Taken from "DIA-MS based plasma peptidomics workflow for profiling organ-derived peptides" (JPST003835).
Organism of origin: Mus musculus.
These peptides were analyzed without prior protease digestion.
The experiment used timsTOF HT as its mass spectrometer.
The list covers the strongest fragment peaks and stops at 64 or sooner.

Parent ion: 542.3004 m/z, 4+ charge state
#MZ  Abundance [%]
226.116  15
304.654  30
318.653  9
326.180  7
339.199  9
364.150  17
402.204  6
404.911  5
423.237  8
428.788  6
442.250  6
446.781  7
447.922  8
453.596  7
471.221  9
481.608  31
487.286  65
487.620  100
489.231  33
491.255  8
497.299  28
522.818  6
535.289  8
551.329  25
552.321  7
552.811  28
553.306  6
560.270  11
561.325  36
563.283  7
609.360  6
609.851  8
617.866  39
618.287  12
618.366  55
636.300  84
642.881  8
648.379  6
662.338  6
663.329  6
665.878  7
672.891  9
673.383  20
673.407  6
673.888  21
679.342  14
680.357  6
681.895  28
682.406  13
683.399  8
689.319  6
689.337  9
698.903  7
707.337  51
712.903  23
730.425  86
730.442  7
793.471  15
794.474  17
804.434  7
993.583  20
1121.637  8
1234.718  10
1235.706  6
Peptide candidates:
1. SGKTDFAPQLQSLNKKRFT - secure
Monoisotopic mass: 2165.1593 Da | Mass error: +6.1 ppm | Bond coverage: 10 of 18 | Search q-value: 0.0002 | Protein: Serine hydrolase BPHL (Bphl, Q8R164) | Protein positions: 72-90 | Protein's organism: Mus musculus | Precursor neutral mass: 2165.172 Da
Ion assignments:
- 318.65: b6++
- 364.15: internal TDF
- 423.24: y3+
- 471.22: b5-H2O+
- 487.29: y12+++
- 487.62: y12+++ iso1
- 489.23: b5+
- 497.30: y8++
- 551.33: y4+
- 552.32: y9-H2O++
- 552.81: y9-NH3++
- 561.33: y9++
- 609.36: y10-NH3++
- 617.87: y10++
- 618.29: b6-H2O+
- 618.37: y10++ iso1
- 636.30: b6+
- 672.89: y11-H2O++
- 673.38: y11-NH3++
- 673.89: y11-NH3++ iso1
- 679.34: a7+
- 681.90: y11++
- 689.32: b7-H2O+
- 707.34: b7+
- 730.43: y12++
- 793.47: y6+
- 993.58: y8+
- 1121.64: y9+
- 1234.72: y10+